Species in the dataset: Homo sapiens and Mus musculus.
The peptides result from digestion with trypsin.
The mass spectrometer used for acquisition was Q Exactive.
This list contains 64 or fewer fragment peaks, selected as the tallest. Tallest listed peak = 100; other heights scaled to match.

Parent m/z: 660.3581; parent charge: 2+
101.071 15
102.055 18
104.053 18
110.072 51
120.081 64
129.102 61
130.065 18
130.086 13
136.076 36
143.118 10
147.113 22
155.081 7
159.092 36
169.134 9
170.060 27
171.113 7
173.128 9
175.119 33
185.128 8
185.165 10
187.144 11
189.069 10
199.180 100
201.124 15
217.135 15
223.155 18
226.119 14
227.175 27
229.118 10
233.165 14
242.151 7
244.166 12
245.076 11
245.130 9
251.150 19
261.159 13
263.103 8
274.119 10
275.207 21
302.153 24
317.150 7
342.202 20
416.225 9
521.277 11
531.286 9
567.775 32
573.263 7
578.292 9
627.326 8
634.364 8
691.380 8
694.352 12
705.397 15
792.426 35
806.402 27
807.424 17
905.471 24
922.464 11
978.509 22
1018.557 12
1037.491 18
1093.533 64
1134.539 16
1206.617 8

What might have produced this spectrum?
LIDWSALMDKK
Confidence in the match: confident

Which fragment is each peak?
147.113: y_1+
275.207: y_2+
521.277: y_4+
634.364: y_5+
705.397: y_6+
792.426: y_7+
978.509: y_8+
1093.533: y_9+
1206.617: y_10+
227.175: b_2+
342.202: b_3+
129.102: y_1-H2O+
130.086: y_1-NH3+
578.292: b_10-H2O++
199.180: a_2+
104.053: imm. M
159.092: imm. W

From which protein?
Serine/threonine-protein kinase N2 (PKN2, Q16513, Homo sapiens), residues 918 to 928.

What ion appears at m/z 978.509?
Ion: y_8+. m/z: 978.509. Corresponds to the last 8 residues (WSALMDKK), charge 1+.

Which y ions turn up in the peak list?
y1, y2, y4, y5, y6, y7, y8, y9 and y10.